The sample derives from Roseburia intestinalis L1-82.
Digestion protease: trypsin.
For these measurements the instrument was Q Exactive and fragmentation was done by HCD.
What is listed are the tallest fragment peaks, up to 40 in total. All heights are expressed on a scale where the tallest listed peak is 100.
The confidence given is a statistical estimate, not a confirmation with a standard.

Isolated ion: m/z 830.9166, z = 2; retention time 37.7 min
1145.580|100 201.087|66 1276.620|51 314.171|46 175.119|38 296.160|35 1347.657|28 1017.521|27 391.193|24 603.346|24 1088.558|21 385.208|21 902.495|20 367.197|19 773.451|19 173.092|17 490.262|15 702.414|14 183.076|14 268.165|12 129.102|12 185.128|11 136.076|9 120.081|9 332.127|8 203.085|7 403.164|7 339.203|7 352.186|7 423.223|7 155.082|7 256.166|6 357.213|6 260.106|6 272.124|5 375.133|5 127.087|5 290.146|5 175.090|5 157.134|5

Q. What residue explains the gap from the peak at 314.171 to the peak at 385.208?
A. The distance between the peaks is 71.037, which fits the residue mass of alanine (A), 71.037.

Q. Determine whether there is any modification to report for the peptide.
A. No reportable modification.

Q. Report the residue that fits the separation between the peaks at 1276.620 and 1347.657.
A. The residue mass of alanine (A) is 71.037, which matches the gap of 71.037.

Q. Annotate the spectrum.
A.
175.12 → y1 +R
290.15 → y2 +D
391.19 → y3 +T
490.26 → y4 +V
603.35 → y5 +L
702.41 → y6 +V
773.45 → y7 +A
902.50 → y8 +E
1017.52 → y9 +D
1088.56 → y10 +A
1145.58 → y11 +G
1276.62 → y12 +M
1347.66 → y13 +A
201.09 → b2 +EA
314.17 → b3 +L
385.21 → b4 +A
183.08 → b2-H2O
296.16 → b3-H2O
367.20 → b4-H2O
173.09 → a2
357.21 → a4
157.13 → internal-AL-CO
175.09 → internal-AM-CO
185.13 → internal-AL
203.09 → internal-AM
256.17 → internal-ALA
260.11 → internal-AMG
375.13 → internal-MGAD

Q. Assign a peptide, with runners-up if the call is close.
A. EALAMGADEAVLVTDR
ID confidence: 0.99
Lower-ranked matches: none

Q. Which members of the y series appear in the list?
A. y1, y2, y3, y4, y5, y6, y7, y8, y9, y10, y11, y12 and y13.

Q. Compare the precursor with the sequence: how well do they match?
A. Calculated m/z: 830.9142; error: +2.9 ppm.